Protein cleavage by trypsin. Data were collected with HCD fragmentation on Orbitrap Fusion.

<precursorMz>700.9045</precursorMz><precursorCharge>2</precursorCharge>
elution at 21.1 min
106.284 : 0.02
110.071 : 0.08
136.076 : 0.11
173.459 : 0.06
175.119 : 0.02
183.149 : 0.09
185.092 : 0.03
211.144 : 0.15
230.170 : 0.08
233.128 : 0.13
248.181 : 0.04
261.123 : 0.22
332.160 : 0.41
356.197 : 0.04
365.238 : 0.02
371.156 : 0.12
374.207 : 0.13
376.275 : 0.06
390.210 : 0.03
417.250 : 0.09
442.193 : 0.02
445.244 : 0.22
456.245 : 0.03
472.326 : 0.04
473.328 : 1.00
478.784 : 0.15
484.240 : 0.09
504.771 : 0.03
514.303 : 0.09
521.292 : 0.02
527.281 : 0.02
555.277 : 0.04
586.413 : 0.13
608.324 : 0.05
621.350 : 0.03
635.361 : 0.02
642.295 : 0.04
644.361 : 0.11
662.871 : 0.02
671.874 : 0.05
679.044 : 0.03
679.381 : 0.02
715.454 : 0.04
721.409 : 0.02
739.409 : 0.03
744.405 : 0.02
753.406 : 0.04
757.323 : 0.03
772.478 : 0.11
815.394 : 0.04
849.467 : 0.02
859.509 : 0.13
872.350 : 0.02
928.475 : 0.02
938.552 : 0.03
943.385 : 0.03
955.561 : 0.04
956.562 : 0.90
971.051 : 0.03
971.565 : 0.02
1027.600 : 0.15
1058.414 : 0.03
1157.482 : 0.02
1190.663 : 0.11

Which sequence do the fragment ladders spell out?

Precursor m/z 700.9045, charge 2+, neutral mass 1399.794 Da.

y series, read from the C-terminus, starting from water plus a proton (19.018):
y1 376.275: +357.257 = K(+229.16)
y2 473.328: +97.053 = P
y3 586.413: +113.085 = L/I
y4 715.454: +129.041 = E
y5 772.478: +57.024 = G
y6 859.509: +87.031 = S
y7 956.562: +97.053 = P
y8 1027.600: +71.038 = A
y9 1190.663: +163.063 = Y
How far from the last y ion to MH+? 210.14 = a gap that could be L/I + P

The b series is read from the N-terminus and starts from a proton (1.007):
b2 211.144: +210.137 = a gap that could be L/I + P
b3 374.207: +163.063 = Y
b4 445.244: +71.037 = A
b? 815.394: +370.150 = a gap (residues unknown)
b? 928.475: +113.081 = L/I
MH+ - H2O - last b ion: 454.32 = a gap that could be K(+229.16) + P

Putting the steps together: (210.137 Da)YAPSGELPK[TMT6plex]. This is not a full sequence. Mass does not tell L from I, so L stands for either.

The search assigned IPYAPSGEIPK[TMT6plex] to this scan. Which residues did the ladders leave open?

The gap of 210.137 is IP, calculated 210.137.
The whole peptide comes to 1399.791 Da, against 1399.794 measured.

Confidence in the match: very high
Assigned peaks: 376.275 (y1) | 473.328 (y2) | 586.413 (y3) | 715.454 (y4) | 772.478 (y5) | 859.509 (y6) | 956.562 (y7) | 478.784 (y7++) | 1027.600 (y8) | 514.303 (y8++) | 1190.663 (y9) | 644.361 (y10++) | 211.144 (b2) | 374.207 (b3) | 445.244 (b4) | 815.394 (b8) | 928.475 (b9) | 938.552 (y7-H2O) | 635.361 (y10-H2O++) | 356.197 (b3-H2O) | 183.149 (a2) | 417.250 (a4) | 185.092 (internal-PS) | 233.128 (internal-PY-CO) | 261.123 (internal-PY) | 332.160 (internal-PYA) | 371.156 (internal-PSGE) | 484.240 (internal-PSGEI) | 136.076 (immonium Y) | 230.170 (intact tag)